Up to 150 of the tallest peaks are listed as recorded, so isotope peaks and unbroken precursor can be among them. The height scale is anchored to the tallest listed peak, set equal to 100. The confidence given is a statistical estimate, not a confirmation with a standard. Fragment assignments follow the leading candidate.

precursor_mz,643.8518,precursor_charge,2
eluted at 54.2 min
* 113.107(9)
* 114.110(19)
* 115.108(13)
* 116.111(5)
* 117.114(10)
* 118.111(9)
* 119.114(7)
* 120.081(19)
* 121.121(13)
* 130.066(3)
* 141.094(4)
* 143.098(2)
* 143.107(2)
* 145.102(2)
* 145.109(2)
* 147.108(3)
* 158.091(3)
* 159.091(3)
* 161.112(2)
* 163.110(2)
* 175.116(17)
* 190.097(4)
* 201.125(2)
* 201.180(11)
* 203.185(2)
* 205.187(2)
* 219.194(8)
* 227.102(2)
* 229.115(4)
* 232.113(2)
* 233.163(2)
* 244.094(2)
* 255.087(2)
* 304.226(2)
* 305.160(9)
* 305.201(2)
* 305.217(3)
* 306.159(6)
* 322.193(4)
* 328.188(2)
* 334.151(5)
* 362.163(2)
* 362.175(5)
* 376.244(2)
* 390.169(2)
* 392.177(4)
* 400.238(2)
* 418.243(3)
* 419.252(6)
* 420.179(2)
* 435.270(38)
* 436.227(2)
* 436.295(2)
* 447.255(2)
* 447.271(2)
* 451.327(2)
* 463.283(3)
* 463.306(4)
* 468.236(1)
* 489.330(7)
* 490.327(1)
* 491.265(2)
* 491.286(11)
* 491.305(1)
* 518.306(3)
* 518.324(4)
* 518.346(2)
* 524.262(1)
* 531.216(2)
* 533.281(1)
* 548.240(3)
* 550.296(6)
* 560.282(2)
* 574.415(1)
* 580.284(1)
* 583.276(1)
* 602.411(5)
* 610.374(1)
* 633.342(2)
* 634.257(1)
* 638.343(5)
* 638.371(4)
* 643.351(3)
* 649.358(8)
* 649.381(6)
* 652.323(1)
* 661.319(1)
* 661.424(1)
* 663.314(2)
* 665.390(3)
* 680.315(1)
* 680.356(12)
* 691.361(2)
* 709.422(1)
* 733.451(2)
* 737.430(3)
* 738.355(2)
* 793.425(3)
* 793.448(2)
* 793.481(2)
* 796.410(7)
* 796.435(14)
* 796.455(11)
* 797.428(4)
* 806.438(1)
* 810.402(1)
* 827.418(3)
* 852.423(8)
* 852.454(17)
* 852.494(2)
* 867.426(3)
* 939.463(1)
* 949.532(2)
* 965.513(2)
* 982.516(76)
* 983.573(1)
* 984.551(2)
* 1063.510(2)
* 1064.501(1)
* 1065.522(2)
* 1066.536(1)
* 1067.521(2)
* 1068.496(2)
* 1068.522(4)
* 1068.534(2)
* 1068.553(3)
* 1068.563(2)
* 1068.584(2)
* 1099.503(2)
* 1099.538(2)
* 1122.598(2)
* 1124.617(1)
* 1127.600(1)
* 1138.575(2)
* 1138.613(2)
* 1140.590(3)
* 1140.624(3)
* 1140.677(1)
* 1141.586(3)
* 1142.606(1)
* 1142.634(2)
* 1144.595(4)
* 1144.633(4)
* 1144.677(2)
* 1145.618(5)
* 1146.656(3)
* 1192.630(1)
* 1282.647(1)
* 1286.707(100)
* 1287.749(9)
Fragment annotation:
y1: 175.12
y2: 322.19
y3: 435.27
y4: 550.30
y5: 649.36
y6: 796.44
b1: 491.29
b2: 638.37
b3: 737.43
b4: 852.45
y1-NH3: 158.09
y2-NH3: 305.16
y3-NH3: 418.24
a2: 610.37
a3: 709.42
parent: 1286.71
internal VDI: 328.19
imm(W): 159.09
tag reporter: 113.11
tag reporter: 114.11
tag reporter: 115.11
tag reporter: 116.11
tag reporter: 117.11
tag reporter: 118.11
tag reporter: 119.11
tag reporter: 121.12
Proposed sequence: [+304.2054]-WFVDIFR 0.99
PTMs: an iTRAQ 8-plex tag on the N-terminus
Elemental formula: C57[13C]7H91N14[15N]O13
Monoisotopic mass: 1285.7126 Da
Precursor mass error: -18.3 ppm
Matched intensity: 43%
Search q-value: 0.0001
Measured neutral mass: 1285.689 Da

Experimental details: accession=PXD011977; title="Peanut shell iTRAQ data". Sample organism: Arachis hypogaea. Peptides were generated by digestion with trypsin. Acquired on TripleTOF 5600.